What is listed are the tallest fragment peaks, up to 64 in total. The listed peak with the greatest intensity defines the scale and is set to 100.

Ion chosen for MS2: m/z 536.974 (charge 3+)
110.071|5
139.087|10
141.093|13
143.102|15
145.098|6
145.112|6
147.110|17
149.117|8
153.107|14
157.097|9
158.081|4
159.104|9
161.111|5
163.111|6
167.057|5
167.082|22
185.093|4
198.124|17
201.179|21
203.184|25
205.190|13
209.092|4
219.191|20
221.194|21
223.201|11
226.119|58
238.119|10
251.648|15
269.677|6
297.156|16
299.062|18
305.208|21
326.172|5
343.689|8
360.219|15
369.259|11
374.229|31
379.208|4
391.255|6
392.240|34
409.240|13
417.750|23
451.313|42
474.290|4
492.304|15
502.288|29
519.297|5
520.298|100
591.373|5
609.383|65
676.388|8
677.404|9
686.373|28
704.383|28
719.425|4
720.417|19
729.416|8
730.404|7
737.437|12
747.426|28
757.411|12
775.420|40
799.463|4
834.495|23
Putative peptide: (+304.21)-SQPSAPQASK(+304.21) (very strong)
Formula: C55[13C]14H117N19[15N]2O22
Share of listed intensity explained: 65%
Bond coverage: 8 of 9
Protein: Synaptopodin-2 (SYNPO2, A0A4X1V8J5)
Species: Sus scrofa
Precursor neutral mass: 1607.900 Da
Fragment annotation:
110.071|5 ?
139.087|10 ?
141.093|13 ?
143.102|15 ?
145.098|6 ?
145.112|6 ?
147.110|17 ?
149.117|8 ?
153.107|14 ?
157.097|9 int. PS-CO
158.081|4 ?
159.104|9 ?
161.111|5 ?
163.111|6 ?
167.057|5 ?
167.082|22 int. PS-H2O
185.093|4 int. PS
198.124|17 int. QP-CO
201.179|21 ?
203.184|25 ?
205.190|13 ?
209.092|4 ?
219.191|20 ?
221.194|21 ?
223.201|11 ?
226.119|58 int. QP
238.119|10 ?
251.648|15 ?
269.677|6 y(2)^2
297.156|16 int. APQ
299.062|18 ?
305.208|21 tag ion
326.172|5 ?
343.689|8 ?
360.219|15 y(4)-H2O^2
369.259|11 ?
374.229|31 ?
379.208|4 ?
391.255|6 ?
392.240|34 b(1)
409.240|13 y(5)-NH3^2
417.750|23 y(5)^2
451.313|42 y(1)
474.290|4 ?
492.304|15 a(2)
502.288|29 b(2)-H2O
519.297|5 ?
520.298|100 b(2)
591.373|5 y(3)-H2O
609.383|65 y(3)
676.388|8 a(4)
677.404|9 ?
686.373|28 b(4)-H2O
704.383|28 b(4)
719.425|4 y(4)-H2O
720.417|19 y(4)-NH3
729.416|8 ?
730.404|7 ?
737.437|12 y(4)
747.426|28 a(5)
757.411|12 b(5)-H2O
775.420|40 b(5)
799.463|4 ?
834.495|23 y(5)

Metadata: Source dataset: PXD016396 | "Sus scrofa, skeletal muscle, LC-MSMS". The sample was taken from Sus scrofa domesticus. Experimental condition: run type: fraction series; strain: Duroc x Landrace x Large White crossbred; material: longissimus dorsi skeletal muscle; multiplexed diets: control (1.31% lysine), lysine deficiency (0.83% lysine), lysine rescue, pooled reference; fraction: 10. Protein cleavage by trypsin. Spectra were recorded on Orbitrap Fusion using HCD fragmentation.